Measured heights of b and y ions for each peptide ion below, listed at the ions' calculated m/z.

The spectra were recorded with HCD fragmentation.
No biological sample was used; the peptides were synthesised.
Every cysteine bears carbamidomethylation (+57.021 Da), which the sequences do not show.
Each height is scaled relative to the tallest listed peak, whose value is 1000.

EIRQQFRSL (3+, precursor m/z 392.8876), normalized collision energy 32
[132.102, 151] = y1
[219.134, 136] = y2
[375.235, 777] = y3
[467.764, 661] = y7²⁺
[479.764, 17] = b7²⁺
[522.303, 1000] = y4
[524.307, 258] = y8²⁺
[650.362, 206] = y5
[655.352, 13] = b5
[778.421, 55] = y6

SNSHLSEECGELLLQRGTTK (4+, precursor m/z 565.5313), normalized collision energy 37
[147.113, 1000] = y1
[202.082, 91] = b2
[248.160, 146] = y2
[402.240, 150] = y7²⁺
[426.173, 221] = b4
[458.782, 264] = y8²⁺
[502.264, 125] = y13³⁺
[515.324, 223] = y9²⁺
[539.257, 178] = b5
[562.331, 168] = y5
[579.846, 163] = y10²⁺
[608.356, 355] = y11²⁺
[626.289, 211] = b6
[688.372, 247] = y12²⁺
[690.389, 205] = y6
[755.332, 266] = b7
[803.473, 479] = y7
[884.374, 156] = b8
[916.557, 196] = y8

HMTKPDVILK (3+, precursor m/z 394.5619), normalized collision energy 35
[147.113, 872] = y1
[187.144, 50] = y3²⁺
[260.197, 415] = y2
[269.107, 1000] = b2
[298.155, 111] = b5²⁺
[342.718, 196] = y6²⁺
[355.668, 667] = b6²⁺
[370.154, 176] = b3
[373.281, 138] = y3
[405.202, 696] = b7²⁺
[461.744, 170] = b8²⁺
[472.349, 159] = y4
[498.249, 174] = b4
[522.810, 34] = y9²⁺
[587.376, 199] = y5
[684.429, 374] = y6
[710.329, 115] = b6
[809.397, 148] = b7
[812.524, 44] = y7
[913.572, 37] = y8
[922.482, 58] = b8

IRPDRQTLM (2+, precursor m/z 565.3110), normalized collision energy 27
[150.058, 87] = y1
[263.142, 390] = y2
[270.192, 344] = b2
[430.718, 130] = y7²⁺
[434.243, 129] = b7²⁺
[482.272, 379] = b4
[490.785, 259] = b8²⁺
[492.249, 96] = y4
[508.769, 112] = y8²⁺
[648.350, 462] = y5
[860.429, 1000] = y7